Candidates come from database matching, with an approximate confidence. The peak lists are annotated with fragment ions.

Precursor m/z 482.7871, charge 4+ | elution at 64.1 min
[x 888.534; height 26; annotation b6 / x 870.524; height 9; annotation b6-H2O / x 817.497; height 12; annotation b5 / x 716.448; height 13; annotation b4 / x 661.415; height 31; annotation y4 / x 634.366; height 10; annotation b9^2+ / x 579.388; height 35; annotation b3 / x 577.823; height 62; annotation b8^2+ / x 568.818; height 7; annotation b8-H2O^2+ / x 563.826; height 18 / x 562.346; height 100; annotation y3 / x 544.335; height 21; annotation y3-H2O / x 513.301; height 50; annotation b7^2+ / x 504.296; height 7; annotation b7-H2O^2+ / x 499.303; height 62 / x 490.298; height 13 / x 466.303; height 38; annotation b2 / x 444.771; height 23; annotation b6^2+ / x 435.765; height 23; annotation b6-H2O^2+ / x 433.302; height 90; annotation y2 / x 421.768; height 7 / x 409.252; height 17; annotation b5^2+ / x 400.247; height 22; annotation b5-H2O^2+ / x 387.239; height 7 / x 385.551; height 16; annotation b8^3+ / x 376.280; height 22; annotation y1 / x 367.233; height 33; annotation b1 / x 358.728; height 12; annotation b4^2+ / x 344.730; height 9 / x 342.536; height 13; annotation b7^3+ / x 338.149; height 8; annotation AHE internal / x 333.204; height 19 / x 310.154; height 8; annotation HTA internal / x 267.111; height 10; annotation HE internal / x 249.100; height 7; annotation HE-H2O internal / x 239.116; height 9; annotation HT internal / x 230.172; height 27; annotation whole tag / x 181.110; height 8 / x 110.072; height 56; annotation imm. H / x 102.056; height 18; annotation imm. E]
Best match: (+229.16)-HVLHTAHELVEGK(+229.16) (prob. 0.99)
Modified residues: a TMT 6/10/11-plex tag on the N-terminus and a TMT 6/10/11-plex tag on K13 | Theoretical neutral mass: 1927.1045 Da | Precursor error: +7.6 ppm | Matched intensity: 85% | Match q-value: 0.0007 | Protein match: Carbon monoxide dehydrogenase (Dhaf_2798, B8FXA3) | Protein positions: 119-131 | Observed mass: 1927.119 Da

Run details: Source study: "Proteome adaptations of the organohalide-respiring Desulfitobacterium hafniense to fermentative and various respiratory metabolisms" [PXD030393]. The sample originates from Desulfitobacterium hafniense DCB-2. Digestion protease: trypsin. Instrument: Orbitrap Fusion Lumos (fragmentation by HCD).